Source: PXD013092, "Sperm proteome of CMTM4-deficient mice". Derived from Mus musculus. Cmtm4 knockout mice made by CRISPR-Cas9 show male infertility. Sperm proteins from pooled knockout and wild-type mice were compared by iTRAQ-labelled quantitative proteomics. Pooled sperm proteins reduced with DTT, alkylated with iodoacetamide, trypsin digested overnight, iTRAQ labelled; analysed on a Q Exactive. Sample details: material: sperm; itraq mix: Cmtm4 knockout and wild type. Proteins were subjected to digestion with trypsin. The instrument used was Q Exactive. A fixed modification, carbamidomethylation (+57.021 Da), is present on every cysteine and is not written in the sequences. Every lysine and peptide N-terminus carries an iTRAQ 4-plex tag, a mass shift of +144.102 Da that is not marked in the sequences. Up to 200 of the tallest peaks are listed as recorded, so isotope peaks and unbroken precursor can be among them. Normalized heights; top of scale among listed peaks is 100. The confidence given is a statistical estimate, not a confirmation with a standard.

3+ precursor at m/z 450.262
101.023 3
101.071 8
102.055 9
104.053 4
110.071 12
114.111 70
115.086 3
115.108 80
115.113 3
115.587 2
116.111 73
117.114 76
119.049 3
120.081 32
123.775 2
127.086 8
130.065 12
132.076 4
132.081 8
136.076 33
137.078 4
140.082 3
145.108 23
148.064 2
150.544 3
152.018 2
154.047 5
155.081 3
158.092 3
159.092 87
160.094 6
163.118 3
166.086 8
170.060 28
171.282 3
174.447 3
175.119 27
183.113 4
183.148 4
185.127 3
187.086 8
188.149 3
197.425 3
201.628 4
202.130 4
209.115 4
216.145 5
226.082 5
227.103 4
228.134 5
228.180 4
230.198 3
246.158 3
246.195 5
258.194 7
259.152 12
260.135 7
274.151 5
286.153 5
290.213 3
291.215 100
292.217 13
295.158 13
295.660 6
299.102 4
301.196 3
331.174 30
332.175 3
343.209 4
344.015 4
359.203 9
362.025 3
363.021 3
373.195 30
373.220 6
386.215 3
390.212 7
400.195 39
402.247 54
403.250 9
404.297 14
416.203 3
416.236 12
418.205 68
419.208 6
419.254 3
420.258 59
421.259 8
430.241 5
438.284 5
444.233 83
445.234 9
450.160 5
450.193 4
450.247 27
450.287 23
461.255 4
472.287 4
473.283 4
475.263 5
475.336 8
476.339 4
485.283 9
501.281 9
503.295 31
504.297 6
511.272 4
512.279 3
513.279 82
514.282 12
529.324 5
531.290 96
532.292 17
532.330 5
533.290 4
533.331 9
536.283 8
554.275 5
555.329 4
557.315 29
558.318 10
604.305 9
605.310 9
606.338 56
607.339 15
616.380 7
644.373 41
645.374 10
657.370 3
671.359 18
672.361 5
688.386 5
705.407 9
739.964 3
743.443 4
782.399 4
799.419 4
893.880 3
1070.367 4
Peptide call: ADSLLVWEK
Confidence: secure
Chemical formula: C57[13C]6H101N13[15N]2O17 | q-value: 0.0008 | Taxon: Mus musculus | Precursor neutral mass: 1347.764 Da | Stretches of unproven order: none
What each peak is:
291.215,y1
531.290,b4
159.092,W immonium
513.279,b4-H2O
115.108,tag reporter
117.114,tag reporter
116.111,tag reporter
114.111,tag reporter
418.205,b3
420.258,y2
606.338,y3
402.247,y2-H2O
644.373,b5
400.195,b3-H2O
503.295,a4
331.174,b2
145.108,whole tag
532.292,b4+i
607.339,y3+i
292.217,y1+i
295.158,y3-NH3(2+)
514.282,b4-H2O+i
645.374,b5+i
705.407,y4
403.250,y2-H2O+i
102.055,E immonium
421.259,y2+i
616.380,a5
390.212,a3
504.297,a4+i
160.094,W immonium+i
295.660,y3-NH3(2+)+i
419.208,b3+i
286.153,int. VW
688.386,y4-NH3
216.145,b1
201.628,y2-H2O(2+)
743.443,b6
332.175,b2+i
188.149,a1
115.113,tag reporter